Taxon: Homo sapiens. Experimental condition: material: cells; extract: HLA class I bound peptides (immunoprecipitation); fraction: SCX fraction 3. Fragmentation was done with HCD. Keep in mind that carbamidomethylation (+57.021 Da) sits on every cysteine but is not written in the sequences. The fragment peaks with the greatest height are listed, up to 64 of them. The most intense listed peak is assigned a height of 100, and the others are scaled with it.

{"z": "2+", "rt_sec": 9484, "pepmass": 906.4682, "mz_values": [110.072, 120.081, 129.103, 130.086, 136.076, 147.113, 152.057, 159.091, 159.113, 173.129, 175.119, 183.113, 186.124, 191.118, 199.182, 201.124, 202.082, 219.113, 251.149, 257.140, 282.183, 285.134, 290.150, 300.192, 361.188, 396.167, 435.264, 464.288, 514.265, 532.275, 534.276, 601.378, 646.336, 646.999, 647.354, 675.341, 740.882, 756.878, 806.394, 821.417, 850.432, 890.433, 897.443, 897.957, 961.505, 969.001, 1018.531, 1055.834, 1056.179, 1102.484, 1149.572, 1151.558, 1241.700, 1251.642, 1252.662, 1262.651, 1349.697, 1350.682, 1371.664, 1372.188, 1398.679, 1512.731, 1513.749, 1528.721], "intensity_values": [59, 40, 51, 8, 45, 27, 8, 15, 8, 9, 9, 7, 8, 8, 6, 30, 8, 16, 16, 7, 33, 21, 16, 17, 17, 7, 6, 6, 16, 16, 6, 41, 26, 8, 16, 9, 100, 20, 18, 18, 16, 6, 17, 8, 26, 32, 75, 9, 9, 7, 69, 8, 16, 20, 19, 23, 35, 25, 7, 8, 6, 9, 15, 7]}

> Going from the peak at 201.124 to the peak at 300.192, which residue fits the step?
Here the gap is 99.068, a match for valine (V) with its residue mass of 99.068.

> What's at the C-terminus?
Lysine, written K.

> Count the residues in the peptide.
It has 17 residues.

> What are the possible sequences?
ISVYSIMGGSTDGLRQK [confident]

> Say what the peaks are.
147.113 y1, 601.378 y5, 961.505 y9, 1018.531 y10, 1149.572 y11, 1262.651 y12, 1349.697 y13, 675.341 y13^2, 1512.731 y14, 756.878 y14^2, 201.124 b2, 300.192 b3, 129.103 y1-H2O, 130.086 y1-NH3, 183.113 b2-H2O, 282.183 b3-H2O, 532.275 b5-H2O, 890.433 b9-H2O, 173.129 a2, 897.957 precursor-NH3^2, 202.082 int. GGS, 136.076 imm(Y)

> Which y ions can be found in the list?
y1, y5, y9, y10, y11, y12, y13 and y14.

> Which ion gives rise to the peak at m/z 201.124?
Peak m/z 201.124 -> b2: the first 2 residues (IS), charge 1+.